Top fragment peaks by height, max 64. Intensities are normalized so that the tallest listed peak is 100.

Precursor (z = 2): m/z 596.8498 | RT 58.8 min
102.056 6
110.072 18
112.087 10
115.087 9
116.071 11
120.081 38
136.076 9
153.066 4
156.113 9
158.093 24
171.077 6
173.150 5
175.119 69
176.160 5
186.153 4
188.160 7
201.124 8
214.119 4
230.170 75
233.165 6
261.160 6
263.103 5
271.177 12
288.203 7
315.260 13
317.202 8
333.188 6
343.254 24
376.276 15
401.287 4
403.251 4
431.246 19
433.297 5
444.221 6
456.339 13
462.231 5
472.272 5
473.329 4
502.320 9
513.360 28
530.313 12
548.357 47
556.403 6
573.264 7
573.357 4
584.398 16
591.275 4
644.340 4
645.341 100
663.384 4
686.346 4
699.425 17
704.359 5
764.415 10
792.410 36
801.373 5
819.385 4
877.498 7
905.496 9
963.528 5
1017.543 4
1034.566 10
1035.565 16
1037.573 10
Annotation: 175.12 -> y1 +R | 288.20 -> y2 +L | 401.29 -> y3 +L | 548.36 -> y4 +F | 663.38 -> y5 +D | 317.20 -> b1 +[+229.1629]-S | 431.25 -> b2 +N | 530.31 -> b3 +V | 645.34 -> b4 +D | 792.41 -> b5 +F | 905.50 -> b6 +L | 158.09 -> y1-NH3 | 271.18 -> y2-NH3 | 403.25 -> a2 | 502.32 -> a3 | 764.42 -> a5 | 877.50 -> a6 | 214.12 -> int. NV | 233.17 -> int. FL-CO | 261.16 -> int. FL | 263.10 -> int. DF | 112.09 -> imm R-NH3 | 120.08 -> imm F | 230.17 -> tag ion
Hits:
- [+229.1629]-SNVDFLLR, probability 99%
Modified residues: a TMT 6/10/11-plex tag on the N-terminus
Molecular formula: C51[13C]4H90N13[15N]O15
Calculated mass: 1191.6815 Da
Backbone bonds with an ion: 7 of 7
Protein match: Methylcrotonoyl-CoA carboxylase subunit alpha, mitochondrial (Mccc1, Q99MR8)
Taxon: Mus musculus
Observed mass: 1191.685 Da

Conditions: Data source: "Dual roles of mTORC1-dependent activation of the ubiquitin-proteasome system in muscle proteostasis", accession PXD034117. Sample organism: Mus musculus. enzyme=trypsin. Note that the instrument was Q Exactive HF.